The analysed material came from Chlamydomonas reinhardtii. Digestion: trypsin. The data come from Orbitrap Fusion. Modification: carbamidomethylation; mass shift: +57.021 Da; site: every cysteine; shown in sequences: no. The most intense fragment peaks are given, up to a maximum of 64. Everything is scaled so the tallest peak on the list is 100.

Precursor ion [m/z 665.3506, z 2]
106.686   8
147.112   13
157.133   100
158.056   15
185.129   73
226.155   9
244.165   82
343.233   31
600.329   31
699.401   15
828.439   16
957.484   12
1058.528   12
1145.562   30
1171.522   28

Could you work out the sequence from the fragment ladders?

The precursor is at m/z 665.3506, its charge is 2+, and its neutral mass is 1328.687 Da.

y ions read from the C-terminal end; the starting point is water plus a proton (19.018):
y1 147.112: +128.094 = K
y2 244.165: +97.053 = P
y3 343.233: +99.068 = V
y5 600.329: +257.096 = tentatively C(+57.02) + P, or E + Q, order unknown
y6 699.401: +99.072 = V
y7 828.439: +129.038 = E
y8 957.484: +129.045 = E
y9 1058.528: +101.044 = T
y10 1145.562: +87.034 = S
From the end of the y ladder to the whole peptide (MH+): 184.13 = tentatively A + L/I, order unknown

Combined: [gap 184.13]STEEV[gap 257.096]VPK. These steps give only the mass of each gap.

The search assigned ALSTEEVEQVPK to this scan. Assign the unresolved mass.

AL weighs 184.121, for the gap of 184.13.
EQ weighs 257.101, for the gap of 257.096.
Calculated mass 1328.682 Da; observed 1328.687 Da.

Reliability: secure
Fragment ions: {"147.11": "y1", "157.13": "a2", "185.13": "b2", "226.16": "y2-18", "244.17": "y2", "343.23": "y3", "600.33": "y5", "699.40": "y6", "828.44": "y7", "957.48": "y8", "1058.53": "y9", "1145.56": "y10"}